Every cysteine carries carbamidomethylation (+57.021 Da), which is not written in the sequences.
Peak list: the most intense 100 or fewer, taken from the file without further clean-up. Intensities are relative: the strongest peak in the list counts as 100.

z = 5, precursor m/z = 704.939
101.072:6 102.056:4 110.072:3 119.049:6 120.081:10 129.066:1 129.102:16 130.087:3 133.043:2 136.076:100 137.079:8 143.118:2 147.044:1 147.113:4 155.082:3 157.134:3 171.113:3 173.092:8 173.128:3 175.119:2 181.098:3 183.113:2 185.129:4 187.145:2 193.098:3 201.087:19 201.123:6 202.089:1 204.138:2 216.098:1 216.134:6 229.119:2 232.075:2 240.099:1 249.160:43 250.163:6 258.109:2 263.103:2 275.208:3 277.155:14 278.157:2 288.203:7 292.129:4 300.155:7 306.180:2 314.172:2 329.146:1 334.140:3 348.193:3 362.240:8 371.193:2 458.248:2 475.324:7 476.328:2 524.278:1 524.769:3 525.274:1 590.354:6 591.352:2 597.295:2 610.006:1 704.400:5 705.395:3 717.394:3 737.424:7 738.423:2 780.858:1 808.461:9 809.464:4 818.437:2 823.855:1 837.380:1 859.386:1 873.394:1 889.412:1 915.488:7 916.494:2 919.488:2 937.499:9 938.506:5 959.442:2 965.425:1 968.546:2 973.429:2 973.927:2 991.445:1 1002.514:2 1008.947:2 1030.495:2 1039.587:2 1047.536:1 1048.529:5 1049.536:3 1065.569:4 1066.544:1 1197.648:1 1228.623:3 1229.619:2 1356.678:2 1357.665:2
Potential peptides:
* YLAEVACGDDRKQTIDNSQGAYQEAFDISKK (prob. 90%)
PTMs: only the fixed ones; Bond coverage: 13 of 30; From protein: 14-3-3 protein theta (YWHAQ, P27348); Location: 128-158; Species: Homo sapiens; Precursor neutral mass: 3519.659 Da
Assigned peaks:
  101.07 immonium Q
  102.06 immonium E
  120.08 immonium F
  129.07 internal-GA
  129.10 y1-H2O+
  130.09 y1-NH3+
  133.04 immonium C(cam)
  136.08 immonium Y
  137.08 immonium Y isotope
  143.12 internal-VA-CO
  147.11 y1+
  157.13 internal-LA-CO
  171.11 internal-VA
  173.09 internal-AE-CO
  173.13 internal-IS-CO
  183.11 internal-IS-H2O
  185.13 internal-LA
  201.09 internal-AE
  201.12 internal-IS
  202.09 internal-AE isotope
  216.10 internal-SQ
  216.13 internal-SK
  229.12 internal-EV
  232.08 internal-AC
  240.10 internal-QE-H2O
  249.16 a2+
  250.16 a2+ isotope
  258.11 internal-QE
  263.10 internal-FD
  275.21 y2+
  277.16 b2+
  278.16 b2+ isotope
  292.13 internal-YQ
  300.16 internal-AEV
  314.17 internal-LAE
  329.15 internal-QEA
  334.14 internal-AFD
  348.19 b3+
  362.24 y3+
  371.19 internal-AEVA
  475.32 y4+
  476.33 y4+ isotope
  524.28 y9-H2O++
  524.77 y9-NH3++
  525.27 y9-NH3++ isotope
  590.35 y5+
  591.35 y5+ isotope
  737.42 y6+
  738.42 y6+ isotope
  808.46 y7+
  809.46 y7+ isotope
  919.49 y8-H2O+
  937.50 y8+
  938.51 y8+ isotope
  1047.54 y9-H2O+
  1048.53 y9-NH3+
  1049.54 y9-NH3+ isotope
  1065.57 y9+
  1228.62 y10+
  1229.62 y10+ isotope
  1356.68 y12+

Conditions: Sample: Homo sapiens. The sample: material: peripheral blood mononuclear cells; treatment: inflammatory stimulation; extract: cytoplasmic protein fraction; method: Q Exactive, shotgun LC-MS/MS. The digesting enzyme was trypsin. Fragmentation method: HCD.